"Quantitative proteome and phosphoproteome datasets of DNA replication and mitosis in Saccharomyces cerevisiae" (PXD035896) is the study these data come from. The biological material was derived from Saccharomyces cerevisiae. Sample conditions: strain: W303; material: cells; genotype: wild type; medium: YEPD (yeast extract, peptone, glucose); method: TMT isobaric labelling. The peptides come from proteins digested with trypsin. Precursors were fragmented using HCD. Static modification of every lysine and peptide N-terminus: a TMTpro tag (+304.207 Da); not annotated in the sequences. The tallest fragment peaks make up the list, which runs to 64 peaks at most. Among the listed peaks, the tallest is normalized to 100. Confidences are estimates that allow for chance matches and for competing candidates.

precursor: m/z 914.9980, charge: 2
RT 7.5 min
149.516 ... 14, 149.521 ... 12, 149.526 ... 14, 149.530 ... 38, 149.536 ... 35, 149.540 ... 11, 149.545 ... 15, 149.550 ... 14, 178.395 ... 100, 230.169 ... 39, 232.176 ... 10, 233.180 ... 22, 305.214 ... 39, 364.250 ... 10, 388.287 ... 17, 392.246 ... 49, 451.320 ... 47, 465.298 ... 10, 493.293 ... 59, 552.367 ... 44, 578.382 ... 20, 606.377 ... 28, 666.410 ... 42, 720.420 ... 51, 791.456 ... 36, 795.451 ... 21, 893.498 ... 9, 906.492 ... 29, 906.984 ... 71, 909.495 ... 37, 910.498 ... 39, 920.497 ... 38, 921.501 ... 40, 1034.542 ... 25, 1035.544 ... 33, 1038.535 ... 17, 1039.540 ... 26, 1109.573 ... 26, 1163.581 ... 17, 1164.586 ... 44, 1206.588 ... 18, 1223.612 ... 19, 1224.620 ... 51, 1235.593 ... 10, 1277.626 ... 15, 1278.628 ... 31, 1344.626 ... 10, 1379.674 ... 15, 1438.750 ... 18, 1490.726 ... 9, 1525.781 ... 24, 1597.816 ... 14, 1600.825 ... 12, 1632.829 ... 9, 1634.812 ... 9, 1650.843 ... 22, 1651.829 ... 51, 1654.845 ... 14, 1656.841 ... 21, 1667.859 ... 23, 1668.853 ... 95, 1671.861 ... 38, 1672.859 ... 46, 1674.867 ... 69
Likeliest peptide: STINAENENTK (99%)
Modified residues: only the fixed ones; Elemental formula: C64[13C]14H131N17[15N]4O28; Calculated mass: 1827.9824 Da; Precursor error: -0.5 ppm; Matched intensity: 41%; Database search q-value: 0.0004; Protein: Transcription factor SPN1 (SPN1, Q06505); Measured neutral mass: 1827.981 Da; Order not fixed by the main ion series: none
Fragment matches:
149.516 ... 14 (?), 149.521 ... 12 (?), 149.526 ... 14 (?), 149.530 ... 38 (?), 149.536 ... 35 (?), 149.540 ... 11 (?), 149.545 ... 15 (?), 149.550 ... 14 (?), 178.395 ... 100 (?), 230.169 ... 39 (?), 232.176 ... 10 (?), 233.180 ... 22 (?), 305.214 ... 39 (tag ion), 364.250 ... 10 (a1), 388.287 ... 17 (?), 392.246 ... 49 (b1), 451.320 ... 47 (y1), 465.298 ... 10 (a2), 493.293 ... 59 (b2), 552.367 ... 44 (y2), 578.382 ... 20 (a3), 606.377 ... 28 (b3), 666.410 ... 42 (y3), 720.420 ... 51 (b4), 791.456 ... 36 (b5), 795.451 ... 21 (y4), 893.498 ... 9 (?), 906.492 ... 29 (?), 906.984 ... 71 (?), 909.495 ... 37 (y5), 910.498 ... 39 (y5 iso1), 920.497 ... 38 (b6), 921.501 ... 40 (b6 iso1), 1034.542 ... 25 (b7), 1035.544 ... 33 (b7 iso1), 1038.535 ... 17 (y6), 1039.540 ... 26 (?), 1109.573 ... 26 (y7), 1163.581 ... 17 (b8), 1164.586 ... 44 (?), 1206.588 ... 18 (y8-NH3), 1223.612 ... 19 (y8), 1224.620 ... 51 (?), 1235.593 ... 10 (?), 1277.626 ... 15 (b9), 1278.628 ... 31 (?), 1344.626 ... 10 (?), 1379.674 ... 15 (?), 1438.750 ... 18 (?), 1490.726 ... 9 (?), 1525.781 ... 24 (?), 1597.816 ... 14 (?), 1600.825 ... 12 (?), 1632.829 ... 9 (?), 1634.812 ... 9 (?), 1650.843 ... 22 (?), 1651.829 ... 51 (?), 1654.845 ... 14 (?), 1656.841 ... 21 (?), 1667.859 ... 23 (?), 1668.853 ... 95 (?), 1671.861 ... 38 (?), 1672.859 ... 46 (?), 1674.867 ... 69 (?)